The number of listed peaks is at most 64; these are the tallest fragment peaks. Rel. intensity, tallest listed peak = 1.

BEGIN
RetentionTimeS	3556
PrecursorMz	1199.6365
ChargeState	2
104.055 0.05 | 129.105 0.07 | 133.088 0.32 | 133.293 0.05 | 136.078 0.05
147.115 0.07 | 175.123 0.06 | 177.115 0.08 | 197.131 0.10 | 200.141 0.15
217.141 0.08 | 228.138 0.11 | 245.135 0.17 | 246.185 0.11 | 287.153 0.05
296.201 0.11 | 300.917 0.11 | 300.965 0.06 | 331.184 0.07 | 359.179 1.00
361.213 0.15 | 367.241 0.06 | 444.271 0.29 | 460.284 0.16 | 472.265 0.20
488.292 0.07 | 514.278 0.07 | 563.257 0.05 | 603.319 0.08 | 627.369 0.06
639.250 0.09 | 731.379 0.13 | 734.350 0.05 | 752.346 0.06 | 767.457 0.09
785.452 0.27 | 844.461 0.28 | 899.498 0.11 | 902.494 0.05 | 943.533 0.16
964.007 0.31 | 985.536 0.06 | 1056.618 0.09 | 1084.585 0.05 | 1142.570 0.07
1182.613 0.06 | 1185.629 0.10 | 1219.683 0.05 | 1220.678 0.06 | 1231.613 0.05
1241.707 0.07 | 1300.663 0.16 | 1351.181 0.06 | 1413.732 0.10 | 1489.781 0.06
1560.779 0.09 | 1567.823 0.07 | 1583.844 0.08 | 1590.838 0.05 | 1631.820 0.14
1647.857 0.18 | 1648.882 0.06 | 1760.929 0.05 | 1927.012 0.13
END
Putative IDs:
1. MLNIPVVAM(ox)IDTNANPEVVDVK | almost certain
PTMs: oxidation on M9 | Precursor mass error: +12.5 ppm | Share of listed intensity explained: 62% | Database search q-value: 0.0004 | Neutral mass: 2397.258 Da | Specificity: one end was not made by the enzyme
Ion assignments: 147.12 (y1), 246.19 (y2), 361.21 (y3), 460.28 (y4), 785.45 (y7), 899.50 (y8), 1084.59 (y10), 1185.63 (y11), 1300.66 (y12), 1413.73 (y13), 1560.78 (y14), 1631.82 (y15), 1927.01 (y18), 964.01 (y18(2+)), 245.14 (b2), 359.18 (b3), 472.27 (b4), 767.46 (b7), 985.54 (b9), 129.11 (y1-H2O), 1567.82 (y15-CH4SO), 217.14 (a2), 331.18 (a3), 444.27 (a4), 197.13 (internal-PV), 200.14 (internal-LN-CO), 228.14 (internal-LN), 296.20 (internal-PVV), 367.24 (internal-PVVA), 514.28 (internal-PVVAM(ox)), 104.06 (immonium M)

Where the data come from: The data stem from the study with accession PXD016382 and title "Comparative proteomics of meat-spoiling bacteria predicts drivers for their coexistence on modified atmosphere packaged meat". Sample conditions: material: bacterial cells; medium: meat simulation medium; time: exponential growth phase. enzyme=trypsin. The fragmentation method was HCD, and the measurements were made on Q Exactive HF-X.